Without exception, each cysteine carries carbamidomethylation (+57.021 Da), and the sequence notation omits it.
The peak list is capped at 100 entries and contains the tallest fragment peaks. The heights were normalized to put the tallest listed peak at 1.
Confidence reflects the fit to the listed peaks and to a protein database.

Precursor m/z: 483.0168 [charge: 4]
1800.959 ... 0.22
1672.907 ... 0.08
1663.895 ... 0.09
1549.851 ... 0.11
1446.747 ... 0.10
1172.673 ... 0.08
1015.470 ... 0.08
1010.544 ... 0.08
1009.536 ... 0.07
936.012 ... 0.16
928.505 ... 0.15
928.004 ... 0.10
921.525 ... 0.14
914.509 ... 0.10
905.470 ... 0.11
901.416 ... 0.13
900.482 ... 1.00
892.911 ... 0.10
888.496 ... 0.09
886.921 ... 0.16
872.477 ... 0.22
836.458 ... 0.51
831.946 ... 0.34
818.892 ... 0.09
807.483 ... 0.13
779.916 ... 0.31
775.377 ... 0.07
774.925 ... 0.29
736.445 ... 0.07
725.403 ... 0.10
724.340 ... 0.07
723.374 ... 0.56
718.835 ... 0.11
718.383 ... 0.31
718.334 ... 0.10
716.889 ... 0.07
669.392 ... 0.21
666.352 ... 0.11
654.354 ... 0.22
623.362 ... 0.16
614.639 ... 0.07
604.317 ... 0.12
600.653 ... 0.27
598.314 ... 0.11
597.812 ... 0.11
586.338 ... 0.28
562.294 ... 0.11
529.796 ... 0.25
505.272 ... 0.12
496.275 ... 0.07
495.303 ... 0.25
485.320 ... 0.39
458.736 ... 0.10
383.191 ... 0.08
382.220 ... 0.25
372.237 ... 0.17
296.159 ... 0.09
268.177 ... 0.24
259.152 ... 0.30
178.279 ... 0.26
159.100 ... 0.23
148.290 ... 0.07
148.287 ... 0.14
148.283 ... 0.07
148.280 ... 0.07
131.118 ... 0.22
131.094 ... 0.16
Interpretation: LHNIQIANHICNLLQK
Conf.: uncertain, 50%
Next best: LHNIQIANHICNLIQK - uncertain, 50%
I/L variants: identical fragment masses.
Observed mass: 1928.038 Da
Explained peaks (first sequence): {"131.09": "z1", "131.12": "c1", "259.15": "z2", "268.18": "c2", "372.24": "z3", "382.22": "c3", "485.32": "z4", "495.30": "c4", "505.27": "z8^2", "529.80": "c9^2", "562.29": "z9^2", "586.34": "c10^2", "597.81": "z10^2", "598.31": "z10^2 13C", "623.36": "c5", "654.35": "z11^2", "666.35": "c11^2", "718.38": "z12^2", "723.37": "c12^2", "736.45": "c6", "774.93": "z13^2", "779.92": "c13^2", "807.48": "c7", "831.95": "z14^2", "836.46": "c14^2", "872.48": "z7", "888.50": "y7", "900.48": "c15^2", "921.53": "c8", "1009.54": "z8", "1010.54": "z8+H", "1549.85": "z13+H", "1663.90": "z14+H", "1800.96": "z15+H"}

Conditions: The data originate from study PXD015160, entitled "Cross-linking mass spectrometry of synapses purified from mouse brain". Source species: Mus musculus. Sample details: material: hippocampal synaptosomes; treatment: DSSO cross-linking. Digest: trypsin. Setup: LTQ Orbitrap, ETD.